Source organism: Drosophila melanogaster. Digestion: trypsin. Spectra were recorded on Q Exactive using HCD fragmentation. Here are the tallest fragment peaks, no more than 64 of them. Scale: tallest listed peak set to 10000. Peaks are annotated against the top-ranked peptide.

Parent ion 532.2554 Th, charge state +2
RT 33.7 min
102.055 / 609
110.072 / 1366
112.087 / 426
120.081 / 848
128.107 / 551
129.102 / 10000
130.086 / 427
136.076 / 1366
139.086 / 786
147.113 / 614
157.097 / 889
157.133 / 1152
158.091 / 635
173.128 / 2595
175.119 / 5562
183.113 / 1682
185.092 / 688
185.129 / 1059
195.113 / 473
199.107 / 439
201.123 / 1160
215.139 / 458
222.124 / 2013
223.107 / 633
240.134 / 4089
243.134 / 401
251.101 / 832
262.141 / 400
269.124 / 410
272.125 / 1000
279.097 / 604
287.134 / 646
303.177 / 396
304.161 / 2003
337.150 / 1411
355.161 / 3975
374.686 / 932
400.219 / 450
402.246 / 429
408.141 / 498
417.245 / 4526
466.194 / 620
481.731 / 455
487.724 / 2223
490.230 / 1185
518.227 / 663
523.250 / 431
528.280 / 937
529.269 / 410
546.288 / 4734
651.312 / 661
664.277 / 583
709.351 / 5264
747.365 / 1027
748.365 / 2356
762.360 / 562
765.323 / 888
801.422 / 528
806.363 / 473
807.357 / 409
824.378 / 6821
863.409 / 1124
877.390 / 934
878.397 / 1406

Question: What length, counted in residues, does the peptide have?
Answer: Length: 8 residues.

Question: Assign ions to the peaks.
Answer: y1 = 175.119 | y2 = 304.161 | y3 = 417.245 | y4 = 546.288 | y5 = 709.351 | y6 = 824.378 | b2 = 240.134 | b3 = 355.161 | b4 = 518.227 | y1-NH3 = 158.091 | y2-NH3 = 287.134 | y3-NH3 = 400.219 | y4-H2O = 528.280 | y6-H2O = 806.363 | y6-NH3 = 807.357 | b2-H2O = 222.124 | b2-NH3 = 223.107 | b3-H2O = 337.150 | b4-NH3^2 = 251.101 | a4 = 490.230 | precursor-H2O^2 = 523.250 | EL-CO internal = 215.139 | EL internal = 243.134 | DY internal = 279.097 | DYE internal = 408.141 | E immonium = 102.055 | R-NH3 immonium = 112.087 | Y immonium = 136.076

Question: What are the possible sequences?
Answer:
- [Gln->pyro-Glu]-QKDYELER	firm, 99%